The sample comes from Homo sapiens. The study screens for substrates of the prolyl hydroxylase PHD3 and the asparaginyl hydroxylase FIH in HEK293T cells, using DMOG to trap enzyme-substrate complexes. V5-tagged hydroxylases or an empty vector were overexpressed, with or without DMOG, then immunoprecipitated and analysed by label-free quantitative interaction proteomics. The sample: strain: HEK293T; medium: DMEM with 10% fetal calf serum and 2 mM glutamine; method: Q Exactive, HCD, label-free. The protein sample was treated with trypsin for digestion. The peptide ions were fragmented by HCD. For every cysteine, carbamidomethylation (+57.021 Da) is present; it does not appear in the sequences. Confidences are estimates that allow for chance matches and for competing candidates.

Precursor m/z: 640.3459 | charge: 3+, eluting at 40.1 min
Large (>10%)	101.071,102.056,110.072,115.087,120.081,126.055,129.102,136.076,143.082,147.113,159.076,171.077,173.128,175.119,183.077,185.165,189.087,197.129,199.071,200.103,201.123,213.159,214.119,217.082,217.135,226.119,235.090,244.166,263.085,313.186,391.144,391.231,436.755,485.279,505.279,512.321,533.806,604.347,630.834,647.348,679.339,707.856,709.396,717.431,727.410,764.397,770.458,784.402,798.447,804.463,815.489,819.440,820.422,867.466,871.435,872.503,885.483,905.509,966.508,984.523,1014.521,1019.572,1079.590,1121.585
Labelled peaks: y1 147.113, y2 244.166, y3 391.231, y4 505.279, y5 604.347, y6 717.431, y7 804.463, y8 905.509, y10 1121.585, b4 512.321, b6 727.410, b7 798.447, b8 885.483, b9 1014.521, y1-H2O 129.102, b6-H2O 709.396, b8-H2O 867.466, a7 770.458, imm. Q 101.071, imm. E 102.056, imm. F 120.081
Best hit: LRELQSASETSLVNFPK, firm, 99%
Calculated mass: 1918.0160 Da | Mass error: -0.1 ppm | Intensity explained: 40% | Bond coverage: 12 of 16 | Species: Homo sapiens